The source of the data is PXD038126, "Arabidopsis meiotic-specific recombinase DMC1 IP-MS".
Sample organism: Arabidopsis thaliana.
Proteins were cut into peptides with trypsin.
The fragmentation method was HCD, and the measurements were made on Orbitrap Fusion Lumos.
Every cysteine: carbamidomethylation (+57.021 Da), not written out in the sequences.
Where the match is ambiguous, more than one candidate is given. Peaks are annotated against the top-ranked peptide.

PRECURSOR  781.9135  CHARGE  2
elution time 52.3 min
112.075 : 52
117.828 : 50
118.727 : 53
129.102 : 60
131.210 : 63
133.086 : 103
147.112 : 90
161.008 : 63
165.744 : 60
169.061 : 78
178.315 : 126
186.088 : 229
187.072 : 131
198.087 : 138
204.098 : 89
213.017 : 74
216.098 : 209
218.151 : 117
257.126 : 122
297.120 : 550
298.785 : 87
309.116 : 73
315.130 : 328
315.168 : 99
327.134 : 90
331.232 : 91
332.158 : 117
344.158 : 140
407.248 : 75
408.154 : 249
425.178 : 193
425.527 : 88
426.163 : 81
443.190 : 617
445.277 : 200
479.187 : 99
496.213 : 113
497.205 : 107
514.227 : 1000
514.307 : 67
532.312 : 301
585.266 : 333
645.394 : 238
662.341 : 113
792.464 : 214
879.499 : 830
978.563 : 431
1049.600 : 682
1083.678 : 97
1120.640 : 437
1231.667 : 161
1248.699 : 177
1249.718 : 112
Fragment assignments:
ion	m/z
y1-H2O+	129.102
y1+	147.112
b2-H2O+	169.061
b2+	187.072
int. SQ-H2O	198.087
int. SQ	216.098
y2+	218.151
int. QQ	257.126
b3-H2O+	297.120
b3+	315.130
int. LSN	315.168
y3+	331.232
int. SQQ	344.158
b4-H2O+	425.178
b4-NH3+	426.163
b4+	443.190
y4+	445.277
b5-H2O+	496.213
b5-NH3+	497.205
b5+	514.227
y5+	532.312
b6+	585.266
y6+	645.394
y7+	792.464
y8+	879.499
y9+	978.563
y10+	1049.600
y11+	1120.640
y12-NH3+	1231.667
y12+	1248.699
Top hit: [+42.0106]-GSQQAAVSFLSNLAK (99%)
Molecular formula: C68H111N19O23 | Calculated mass: 1561.8100 Da | Matched intensity: 79% | Bond coverage: 13 of 14 | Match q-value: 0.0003 | From protein: Prohibitin-3, mitochondrial (PHB3, O04331) | Species: Arabidopsis thaliana | Neutral mass: 1561.812 Da | Order not shown by the fragments: G1-S2